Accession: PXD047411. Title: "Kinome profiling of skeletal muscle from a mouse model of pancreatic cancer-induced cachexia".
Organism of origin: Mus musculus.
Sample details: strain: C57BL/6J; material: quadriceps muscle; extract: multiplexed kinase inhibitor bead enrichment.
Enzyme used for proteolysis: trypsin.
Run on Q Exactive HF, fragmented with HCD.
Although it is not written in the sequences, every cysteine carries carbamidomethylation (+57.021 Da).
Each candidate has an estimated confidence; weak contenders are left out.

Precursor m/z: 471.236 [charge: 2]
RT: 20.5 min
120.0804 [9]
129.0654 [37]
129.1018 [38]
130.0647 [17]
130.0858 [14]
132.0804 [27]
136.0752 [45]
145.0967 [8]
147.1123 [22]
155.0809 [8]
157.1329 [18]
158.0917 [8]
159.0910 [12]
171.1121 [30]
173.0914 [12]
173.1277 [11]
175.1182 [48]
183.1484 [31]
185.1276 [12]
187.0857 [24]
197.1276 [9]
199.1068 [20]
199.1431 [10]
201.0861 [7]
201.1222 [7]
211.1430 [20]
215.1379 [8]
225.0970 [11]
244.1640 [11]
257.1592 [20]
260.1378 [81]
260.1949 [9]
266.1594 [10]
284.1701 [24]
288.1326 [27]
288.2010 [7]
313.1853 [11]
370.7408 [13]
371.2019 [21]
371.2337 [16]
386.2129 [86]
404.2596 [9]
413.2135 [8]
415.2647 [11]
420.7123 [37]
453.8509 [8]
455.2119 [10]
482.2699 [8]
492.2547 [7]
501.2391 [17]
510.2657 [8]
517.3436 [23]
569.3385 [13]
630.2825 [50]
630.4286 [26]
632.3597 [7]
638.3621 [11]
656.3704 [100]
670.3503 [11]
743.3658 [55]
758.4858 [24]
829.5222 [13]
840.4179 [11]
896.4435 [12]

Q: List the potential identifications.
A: TPLEDPNR
How sure: secure
Other candidates: -

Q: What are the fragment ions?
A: y3 386.2129; y6 743.3658; y5 630.2825; y1 175.1182; y7 2+ 420.7123; a2 171.1121; b2 199.1068; y4 501.2391; y7 840.4179; PLED internal 455.2119; y1-NH3 158.0917